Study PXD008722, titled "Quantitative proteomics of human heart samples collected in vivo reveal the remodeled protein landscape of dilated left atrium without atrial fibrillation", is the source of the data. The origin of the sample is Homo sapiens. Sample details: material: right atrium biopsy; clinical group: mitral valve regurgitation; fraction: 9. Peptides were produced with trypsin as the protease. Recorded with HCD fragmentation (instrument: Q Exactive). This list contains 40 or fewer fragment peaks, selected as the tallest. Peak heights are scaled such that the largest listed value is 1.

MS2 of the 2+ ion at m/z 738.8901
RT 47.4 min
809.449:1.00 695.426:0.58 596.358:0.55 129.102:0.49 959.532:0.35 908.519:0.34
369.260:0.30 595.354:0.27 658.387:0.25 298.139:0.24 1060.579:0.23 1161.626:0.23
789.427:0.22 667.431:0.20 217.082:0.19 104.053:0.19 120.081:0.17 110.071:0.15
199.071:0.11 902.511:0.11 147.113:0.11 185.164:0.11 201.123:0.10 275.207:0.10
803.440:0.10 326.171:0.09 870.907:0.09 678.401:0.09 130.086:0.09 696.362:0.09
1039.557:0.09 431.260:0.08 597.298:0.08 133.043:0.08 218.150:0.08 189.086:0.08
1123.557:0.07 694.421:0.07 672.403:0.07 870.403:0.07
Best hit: DTVTTGLMGAVNVAK (prob. 99%)
Mods: none
Formula: C62H109N17O22S
Theoretical neutral mass: 1475.7654 Da
Cleavages seen: 10 of 14
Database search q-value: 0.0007
Protein match: Perilipin-4 (PLIN4, Q96Q06)
Residues: 698-712
Taxon: Homo sapiens
Neutral mass: 1475.766 Da
Fragment assignments: Imm-M (104.053) | y1-H2O (129.102) | y1-NH3 (130.086) | y1 (147.113) | a2 (189.086) | b2-H2O (199.071) | y2-NH3 (201.123) | b2 (217.082) | y2 (218.150) | b3-H2O (298.139) | y4 (431.260) | y7 (658.387) | y8 (789.427) | y9 (902.511) | y10 (959.532) | y11 (1060.579) | y12 (1161.626)